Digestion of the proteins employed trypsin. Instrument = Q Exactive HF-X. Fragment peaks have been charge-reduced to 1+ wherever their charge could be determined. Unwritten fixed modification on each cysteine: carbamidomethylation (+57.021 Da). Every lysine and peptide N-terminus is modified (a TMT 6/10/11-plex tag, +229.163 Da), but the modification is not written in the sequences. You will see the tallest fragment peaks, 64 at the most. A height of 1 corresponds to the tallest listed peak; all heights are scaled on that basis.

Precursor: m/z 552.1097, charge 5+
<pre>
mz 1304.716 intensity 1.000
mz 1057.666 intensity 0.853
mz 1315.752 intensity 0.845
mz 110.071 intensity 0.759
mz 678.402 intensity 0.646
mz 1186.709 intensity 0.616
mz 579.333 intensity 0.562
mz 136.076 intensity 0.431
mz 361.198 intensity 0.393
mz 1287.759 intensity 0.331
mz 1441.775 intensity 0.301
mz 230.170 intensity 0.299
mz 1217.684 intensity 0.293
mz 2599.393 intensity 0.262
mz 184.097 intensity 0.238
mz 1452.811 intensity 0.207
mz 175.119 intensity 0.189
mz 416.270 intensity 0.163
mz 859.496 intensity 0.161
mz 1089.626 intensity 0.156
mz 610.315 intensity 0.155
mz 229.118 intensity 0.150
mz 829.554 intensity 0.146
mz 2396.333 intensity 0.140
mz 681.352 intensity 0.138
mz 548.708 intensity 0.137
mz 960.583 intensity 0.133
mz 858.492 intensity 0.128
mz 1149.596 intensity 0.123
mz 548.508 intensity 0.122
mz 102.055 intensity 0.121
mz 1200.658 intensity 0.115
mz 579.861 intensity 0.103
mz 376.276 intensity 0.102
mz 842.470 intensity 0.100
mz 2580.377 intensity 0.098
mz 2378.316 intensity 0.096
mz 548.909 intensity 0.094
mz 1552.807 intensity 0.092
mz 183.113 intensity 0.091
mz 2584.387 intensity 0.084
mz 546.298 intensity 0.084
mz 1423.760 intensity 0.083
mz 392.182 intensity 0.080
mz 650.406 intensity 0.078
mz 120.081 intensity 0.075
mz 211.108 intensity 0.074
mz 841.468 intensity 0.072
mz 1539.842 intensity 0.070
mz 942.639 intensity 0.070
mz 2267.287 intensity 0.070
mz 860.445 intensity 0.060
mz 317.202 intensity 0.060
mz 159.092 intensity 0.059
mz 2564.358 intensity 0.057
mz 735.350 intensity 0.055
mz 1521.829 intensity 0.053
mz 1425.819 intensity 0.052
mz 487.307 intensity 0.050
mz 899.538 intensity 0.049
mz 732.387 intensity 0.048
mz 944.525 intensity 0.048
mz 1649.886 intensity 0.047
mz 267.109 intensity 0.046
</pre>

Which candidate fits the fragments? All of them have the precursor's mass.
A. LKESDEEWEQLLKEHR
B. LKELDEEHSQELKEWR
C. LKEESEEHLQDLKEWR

B
Tally of matched b and y ions: 2 for A, 16 for B and 7 for C.

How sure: very high, 99%
Peaks accounted for: y8+ = 1304.716, b5+ = 1057.666, b7+ = 1315.752, H immonium = 110.071, b6+ = 1186.709, y2+ = 361.198, a7+ = 1287.759, y9+ = 1441.775, whole tag = 230.170, y7+ = 1217.684, b8+ = 1452.811, y1+ = 175.119, y6+ = 1089.626, internal LD = 229.118, b3+ = 829.554, b14+ = 2396.333, precursor-NH3^5 = 548.708, y5+ = 960.583, precursor-H2O^5 = 548.508, E immonium = 102.055, y7-NH3+ = 1200.658, b14-H2O+ = 2378.316, precursor-NH3^5 isotope = 548.909, y10-H2O+ = 1552.807, y9-H2O+ = 1423.760, b9+ = 1539.842, b4+ = 942.639, b13+ = 2267.287, W immonium = 159.092, b9-H2O+ = 1521.829, internal KE = 487.307, b10-H2O+ = 1649.886, internal EH = 267.109